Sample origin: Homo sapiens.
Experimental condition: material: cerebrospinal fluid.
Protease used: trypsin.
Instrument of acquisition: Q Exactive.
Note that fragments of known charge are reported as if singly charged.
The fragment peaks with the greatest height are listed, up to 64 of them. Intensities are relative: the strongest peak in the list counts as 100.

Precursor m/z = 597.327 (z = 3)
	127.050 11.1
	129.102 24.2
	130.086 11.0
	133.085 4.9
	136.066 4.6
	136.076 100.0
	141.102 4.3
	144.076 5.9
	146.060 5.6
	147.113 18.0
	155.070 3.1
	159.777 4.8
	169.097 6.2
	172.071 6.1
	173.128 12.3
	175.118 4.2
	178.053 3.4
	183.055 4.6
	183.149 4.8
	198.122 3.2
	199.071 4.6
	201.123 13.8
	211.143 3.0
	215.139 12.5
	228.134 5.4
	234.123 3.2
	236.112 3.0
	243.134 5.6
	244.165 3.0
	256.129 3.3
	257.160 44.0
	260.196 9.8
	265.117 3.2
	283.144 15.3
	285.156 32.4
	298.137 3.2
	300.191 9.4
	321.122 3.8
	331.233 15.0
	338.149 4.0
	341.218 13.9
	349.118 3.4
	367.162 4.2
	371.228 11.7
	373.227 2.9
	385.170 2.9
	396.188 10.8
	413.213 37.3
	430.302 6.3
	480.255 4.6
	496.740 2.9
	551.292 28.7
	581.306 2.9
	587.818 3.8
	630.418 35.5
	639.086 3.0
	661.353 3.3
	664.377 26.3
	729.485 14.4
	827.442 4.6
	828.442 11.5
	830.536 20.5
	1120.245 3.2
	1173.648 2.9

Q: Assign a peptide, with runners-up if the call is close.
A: [+57.0215]-NLQPASEYTVSLVAIK (0.90)

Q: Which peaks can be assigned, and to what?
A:
129.10,y1-18
130.09,y1-17
136.08,immonium Y
141.10,PA-28 internal
144.08,a1
147.11,y1
169.10,PA internal
172.07,b1
173.13,TV-28 internal
201.12,TV internal
256.13,PAS internal
257.16,a2
260.20,y2
265.12,YT internal
285.16,b2
300.19,VSL internal
331.23,y3
371.23,SLVA internal
385.17,PASE internal
396.19,b3-17
413.21,b3
430.30,y4
581.31,b5
630.42,y6
729.49,y7
830.54,y8

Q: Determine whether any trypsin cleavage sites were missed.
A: It has none.